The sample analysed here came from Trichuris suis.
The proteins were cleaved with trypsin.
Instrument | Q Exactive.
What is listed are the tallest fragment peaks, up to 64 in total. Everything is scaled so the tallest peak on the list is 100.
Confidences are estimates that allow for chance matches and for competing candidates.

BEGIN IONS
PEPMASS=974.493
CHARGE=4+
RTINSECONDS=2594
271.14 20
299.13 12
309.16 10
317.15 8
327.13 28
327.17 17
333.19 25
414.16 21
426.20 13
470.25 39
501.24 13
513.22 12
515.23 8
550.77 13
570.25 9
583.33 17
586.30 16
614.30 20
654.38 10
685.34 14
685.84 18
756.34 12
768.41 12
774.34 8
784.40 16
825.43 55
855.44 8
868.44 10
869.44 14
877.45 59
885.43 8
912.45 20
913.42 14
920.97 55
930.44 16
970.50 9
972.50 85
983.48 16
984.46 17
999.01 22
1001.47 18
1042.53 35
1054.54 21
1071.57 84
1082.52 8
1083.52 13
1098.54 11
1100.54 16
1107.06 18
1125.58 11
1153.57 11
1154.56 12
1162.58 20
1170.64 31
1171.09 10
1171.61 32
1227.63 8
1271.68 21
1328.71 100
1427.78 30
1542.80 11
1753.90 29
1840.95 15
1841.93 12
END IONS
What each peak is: y3 (333.19), y4 (470.25), y5 (583.33), y7 (768.41), y8 (825.43), y9 (972.50), y10 (1071.57), y11 (1170.64), y12 (1271.68), y13 (1328.71), y14 (1427.78), y15 (1542.80), y17 (1753.90), y17 2+ (877.45), y18 (1840.95), y18 2+ (920.97), y19 2+ (970.50), y20 2+ (999.01), y21 2+ (1042.53), y22 2+ (1107.06), y24 2+ (1227.63), b3 (317.15), b7 (774.34), b9 (930.44), b10 (1001.47), b11 (1100.54), y10-NH3 (1054.54), y18-NH3 2+ (912.45), y22-NH3 2+ (1098.54), y23-NH3 2+ (1162.58), b3-H2O (299.13), b9-NH3 (913.42), b11-H2O (1082.52), b11-NH3 (1083.52), b12-H2O (1153.57), b12-NH3 (1154.56), int(AQA) (271.14), int(PTQ-H2O) (309.16), int(PND) (327.13), int(PTQ) (327.17), int(SPND) (414.16), int(PNDV) (426.20), int(PTQMGV) (614.30)
Putative IDs:
1. NTTPTQMGVAVAQAALQESGVSPNDVGTVVFGNAIHSAR (prob. 99%)
Mods: none | Matched intensity: 80% | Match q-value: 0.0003 | Protein: Acetyl-CoA C-acetyltransferase (M513_10372, A0A085NEL3) | Position in protein: 26-64 | Protein's organism: Trichuris suis | Neutral mass: 3893.943 Da | Residues whose order the peaks leave open: N1-T3, P4-M7, G8-V9, A12-A15, L16-Q17, P23-N24, N33-A34, S37-R39